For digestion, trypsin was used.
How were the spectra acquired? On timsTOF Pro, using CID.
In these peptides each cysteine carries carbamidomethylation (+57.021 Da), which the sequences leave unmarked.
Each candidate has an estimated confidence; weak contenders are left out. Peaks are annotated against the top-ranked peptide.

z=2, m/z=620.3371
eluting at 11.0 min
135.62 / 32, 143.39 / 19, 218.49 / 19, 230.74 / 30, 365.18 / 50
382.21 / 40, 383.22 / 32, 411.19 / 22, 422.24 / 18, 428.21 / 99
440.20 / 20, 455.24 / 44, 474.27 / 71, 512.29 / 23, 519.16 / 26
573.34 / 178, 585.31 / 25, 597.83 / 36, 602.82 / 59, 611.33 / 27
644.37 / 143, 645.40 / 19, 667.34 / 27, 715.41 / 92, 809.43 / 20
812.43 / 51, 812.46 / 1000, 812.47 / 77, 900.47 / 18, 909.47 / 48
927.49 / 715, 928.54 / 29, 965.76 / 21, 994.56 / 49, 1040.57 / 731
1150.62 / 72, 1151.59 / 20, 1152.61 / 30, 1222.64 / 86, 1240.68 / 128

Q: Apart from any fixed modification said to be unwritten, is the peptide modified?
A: Yes, the peptide bears formylation on S4.

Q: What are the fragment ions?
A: {"428.21": "b4", "455.24": "y9-H2O^2+", "474.27": "y4", "573.34": "y5", "611.33": "precursor-H2O^2+", "644.37": "y6", "667.34": "b7", "715.41": "y7", "812.46": "y8", "909.47": "y9-H2O", "927.49": "y9", "1040.57": "y10", "1150.62": "y11-H2O"}

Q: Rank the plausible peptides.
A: AQLS(fo)PAAVEIGR
Assignment confidence: probable
Alternatives: -

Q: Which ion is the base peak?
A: m/z 812.46, ion y8, the last 8 residues (PAAVEIGR), charge 1+.

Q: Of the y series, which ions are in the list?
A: y4, y5, y6, y7, y8, y9 and y10.